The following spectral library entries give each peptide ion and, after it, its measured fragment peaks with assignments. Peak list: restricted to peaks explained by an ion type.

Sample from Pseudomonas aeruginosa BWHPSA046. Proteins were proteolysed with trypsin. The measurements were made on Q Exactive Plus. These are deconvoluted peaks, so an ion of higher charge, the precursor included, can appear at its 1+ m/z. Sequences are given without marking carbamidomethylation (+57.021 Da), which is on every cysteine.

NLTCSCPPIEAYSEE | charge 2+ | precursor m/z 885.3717
136.076=68 (immonium Y)
148.061=27 (y1)
200.138=10 (a2)
228.135=25 (b2)
259.092=60 (y2-18)
277.105=9 (y2)
308.196=17 (int. PPI)
364.135=13 (y3)
437.241=44 (int. PPIE)
508.281=20 (int. PPIEA)
527.201=14 (y4)
671.337=10 (int. PPIEAY)
718.270=9 (b6-18)
736.275=17 (b6)
1034.467=100 (y9)
1172.504=11 (b10)
How sure: very high